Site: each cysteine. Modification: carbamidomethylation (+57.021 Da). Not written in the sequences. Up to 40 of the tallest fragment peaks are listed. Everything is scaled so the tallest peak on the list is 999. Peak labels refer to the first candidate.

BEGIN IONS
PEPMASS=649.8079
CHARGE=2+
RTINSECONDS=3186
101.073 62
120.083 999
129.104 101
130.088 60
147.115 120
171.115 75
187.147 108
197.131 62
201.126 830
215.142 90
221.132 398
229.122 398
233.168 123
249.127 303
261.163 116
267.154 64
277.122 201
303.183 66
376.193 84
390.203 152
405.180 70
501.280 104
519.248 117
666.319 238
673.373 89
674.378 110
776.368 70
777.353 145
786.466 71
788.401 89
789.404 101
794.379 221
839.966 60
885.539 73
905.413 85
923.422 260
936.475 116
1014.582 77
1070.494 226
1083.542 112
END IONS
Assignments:
ion	m/z
immonium Q	101.073
immonium F	120.083
y1-H2O+	129.104
y1-NH3+	130.088
y1+	147.115
a2+	201.126
b2+	229.122
int(LF-CO)	233.168
int(FE-CO)	249.127
int(LF)	261.163
int(FE)	277.122
b3+	376.193
y3+	390.203
int(FEQ)	405.180
y4+	519.248
y5+	666.319
y6-H2O+	776.368
y6-NH3+	777.353
y6+	794.379
y7-H2O+	905.413
y7+	923.422
y8+	1070.494
Sequence: DLFEQFENEK
Probability: 99%
Molecular formula: C58H83N13O21; Intensity explained: 73%; Bonds covered: 7 of 9; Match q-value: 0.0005; Stretches of unproven order: D1-L2, N8-E9

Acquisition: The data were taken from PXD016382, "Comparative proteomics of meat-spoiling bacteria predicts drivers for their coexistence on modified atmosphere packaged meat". Sample conditions: material: bacterial cells; medium: meat simulation medium; time: exponential growth phase. Digested with trypsin. These are HCD spectra acquired on Q Exactive HF-X.